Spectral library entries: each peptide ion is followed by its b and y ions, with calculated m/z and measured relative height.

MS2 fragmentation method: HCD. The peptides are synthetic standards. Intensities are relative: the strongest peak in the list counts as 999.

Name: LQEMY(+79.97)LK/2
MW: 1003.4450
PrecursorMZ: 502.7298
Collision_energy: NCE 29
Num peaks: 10
147.113 150 y1+
242.150 629 b2+
260.197 240 y2+
317.637 20 y4++
371.193 80 b3+
446.188 110 y6++
503.227 400 y3+
634.267 609 y4+
763.310 999 y5+
891.368 70 y6+

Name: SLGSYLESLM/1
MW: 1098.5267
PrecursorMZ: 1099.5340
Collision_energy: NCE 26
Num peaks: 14
201.123 61 b2+
258.145 50 b3+
263.142 61 y2+
345.177 101 b4+
350.174 81 y3+
479.217 121 y4+
508.240 353 b5+
592.301 293 y5+
621.324 525 b6+
750.367 999 b7+
755.364 101 y6+
837.399 666 b8+
899.418 101 y8+
950.483 596 b9+

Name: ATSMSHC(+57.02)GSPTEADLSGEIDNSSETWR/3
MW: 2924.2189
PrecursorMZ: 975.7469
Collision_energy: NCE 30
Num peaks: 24
173.092 70 b2+
175.119 220 y1+
361.198 90 y2+
462.246 250 y3+
591.289 70 y4+
615.255 170 b6+
623.745 90 b12++
659.264 50 b13++
678.321 210 y5+
716.777 410 b14++
765.353 320 y6+
775.286 50 b7+
832.308 90 b8+
879.396 539 y7+
919.340 559 b9+
994.422 999 y8+
1107.506 609 y9+
1117.440 90 b11+
1236.549 200 y10+
1246.483 190 b12+
1293.571 589 y11+
1317.520 80 b13+
1380.603 579 y12+
1432.547 290 b14+

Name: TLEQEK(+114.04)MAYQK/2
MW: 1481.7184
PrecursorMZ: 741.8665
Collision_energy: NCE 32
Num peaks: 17
147.113 410 y1+
215.139 999 b2+
275.171 350 y2+
344.182 260 b3+
438.235 569 y3+
509.272 649 y4+
570.279 100 y8++
601.283 120 b5+
634.801 110 y9++
640.312 739 y5+
691.343 130 y10++
882.450 659 y6+
974.461 90 b7+
1011.493 749 y7+
1045.498 90 b8+
1139.551 470 y8+
1268.594 819 y9+

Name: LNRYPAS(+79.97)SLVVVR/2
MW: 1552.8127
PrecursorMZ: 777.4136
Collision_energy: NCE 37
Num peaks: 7
175.119 999 y1+
228.134 190 b2+
274.187 200 y2+
373.256 180 y3+
384.235 689 b3+
547.299 240 b4+
585.408 230 y5+

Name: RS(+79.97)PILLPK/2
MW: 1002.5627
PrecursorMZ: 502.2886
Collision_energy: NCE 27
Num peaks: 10
147.113 70 y1+
244.166 999 y2+
324.107 220 b2+
357.250 120 y3+
470.334 30 y4+
534.244 110 b4+
647.328 310 b5+
680.471 150 y6+
760.412 819 b6+
857.464 10 b7+

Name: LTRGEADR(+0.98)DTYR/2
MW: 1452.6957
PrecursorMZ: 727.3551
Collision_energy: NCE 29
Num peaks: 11
175.119 350 y1+
338.182 50 y2+
371.240 190 b3+
439.230 999 y3+
554.257 250 y4+
557.304 110 b5+
711.342 410 y5+
743.368 999 b7+
897.406 60 y7+
1015.480 440 b9+
1083.470 100 y9+

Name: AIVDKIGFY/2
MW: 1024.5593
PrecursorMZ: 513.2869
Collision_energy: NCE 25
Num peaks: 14
182.081 140 y1+
185.128 759 b2+
284.197 70 b3+
329.150 70 y2+
399.224 10 b4+
421.226 170 y7++
477.768 40 y8++
499.255 30 y4+
627.350 50 y5+
640.403 10 b6+
697.424 10 b7+
742.377 300 y6+
841.445 999 y7+
844.493 40 b8+

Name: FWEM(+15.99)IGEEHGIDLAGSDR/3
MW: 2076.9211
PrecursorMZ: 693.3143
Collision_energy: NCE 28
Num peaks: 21
175.119 100 y1+
334.155 300 b2+
434.199 90 y4+
463.198 80 b3+
505.237 80 y5+
520.760 90 y10++
585.281 30 y11++
610.233 60 b4+
618.321 110 y6+
649.802 30 y12++
678.313 400 y13++
733.348 120 y7+
734.855 270 y14++
808.373 250 y15++
846.432 30 y8+
872.894 999 y16++
903.453 170 y9+
965.934 150 y17++
1040.512 80 y10+
1169.555 30 y11+
1355.619 30 y13+

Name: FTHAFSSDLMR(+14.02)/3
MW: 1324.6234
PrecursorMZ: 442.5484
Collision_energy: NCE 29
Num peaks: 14
189.135 420 y1+
217.133 110 y3++
320.175 999 y2+
386.182 200 b3+
433.259 979 y3+
457.219 360 b4+
548.286 779 y4+
589.785 30 y10++
604.288 180 b5+
635.318 420 y5+
691.320 50 b6+
722.350 150 y6+
893.379 220 b8+
940.456 50 y8+

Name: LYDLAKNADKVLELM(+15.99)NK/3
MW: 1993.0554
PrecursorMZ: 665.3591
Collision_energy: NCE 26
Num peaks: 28
147.113 20 y1+
261.156 50 y2+
277.155 130 b2+
392.182 140 b3+
408.191 20 y3+
495.786 20 y8++
505.266 10 b4+
521.275 50 y4+
553.300 20 y9++
566.803 40 b10++
576.303 20 b5+
588.818 50 y10++
616.338 80 b11++
650.318 100 y5+
672.880 30 b12++
709.887 100 y12++
737.401 20 b13++
745.406 270 y13++
763.402 140 y6+
801.948 190 y14++
818.441 30 b7+
859.461 999 y15++
862.470 60 y7+
867.461 30 b15++
889.478 20 b8+
940.993 380 y16++
1176.629 20 y10+
1231.668 10 b11+

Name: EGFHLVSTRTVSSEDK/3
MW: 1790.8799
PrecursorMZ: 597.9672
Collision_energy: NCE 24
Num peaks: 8
147.113 333 y1+
262.140 666 y2+
555.275 999 y10++
604.810 999 y11++
661.352 999 y12++
729.881 666 y13++
765.881 666 b14++
823.394 333 b15++

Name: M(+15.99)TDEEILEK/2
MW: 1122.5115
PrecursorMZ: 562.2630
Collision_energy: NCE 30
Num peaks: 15
147.113 370 y1+
249.090 300 b2+
276.155 340 y2+
364.117 60 b3+
389.239 470 y3+
438.221 40 y7++
493.160 50 b4+
502.324 290 y4+
622.202 100 b5+
631.366 350 y5+
735.287 70 b6+
760.409 410 y6+
848.371 20 b7+
875.436 999 y7+
976.483 340 y8+

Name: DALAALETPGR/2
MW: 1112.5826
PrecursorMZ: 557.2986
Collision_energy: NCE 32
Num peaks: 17
175.119 100 y1+
187.071 500 b2+
232.140 20 y2+
300.155 709 b3+
329.193 250 y3+
336.687 20 y6++
371.193 360 b4+
372.206 40 y7++
430.241 440 y4+
442.230 250 b5+
555.314 30 b6+
559.283 679 y5+
672.367 749 y6+
684.356 20 b7+
743.405 999 y7+
814.442 969 y8+
927.526 80 y9+